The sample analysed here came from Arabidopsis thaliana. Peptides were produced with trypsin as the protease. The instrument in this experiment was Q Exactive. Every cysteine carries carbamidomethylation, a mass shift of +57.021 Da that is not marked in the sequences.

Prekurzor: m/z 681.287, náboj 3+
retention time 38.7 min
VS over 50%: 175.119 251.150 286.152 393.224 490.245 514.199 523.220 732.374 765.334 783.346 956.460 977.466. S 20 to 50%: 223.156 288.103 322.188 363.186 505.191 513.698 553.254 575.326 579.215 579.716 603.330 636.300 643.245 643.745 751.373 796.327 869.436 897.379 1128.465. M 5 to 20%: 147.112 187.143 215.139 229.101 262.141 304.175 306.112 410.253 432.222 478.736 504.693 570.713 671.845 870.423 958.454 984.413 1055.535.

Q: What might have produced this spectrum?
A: HLAACETMGSSTCICTDK
Match probability: 99%

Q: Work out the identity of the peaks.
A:
m/z 523.220: y_4
m/z 783.346: b_7
m/z 765.334: b_7-H2O
m/z 251.150: b_2
m/z 393.224: b_4
m/z 636.300: y_5
m/z 553.254: b_5
m/z 1128.465: y_10
m/z 796.327: y_6
m/z 223.156: a_2
m/z 363.186: y_3
m/z 897.379: y_7
m/z 322.188: b_3
m/z 984.413: y_8
m/z 304.175: b_3-H2O
m/z 147.112: y_1
m/z 262.141: y_2

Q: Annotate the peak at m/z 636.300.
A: Assignment for m/z 636.300: y_5, i.e. the last 5 residues (ICTDK), charge 1+.

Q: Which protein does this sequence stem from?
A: Putative calcium-transporting ATPase 11, plasma membrane-type (ACA11, Q9M2L4), residues 435 to 452; number of other genes with the same peptide: 7.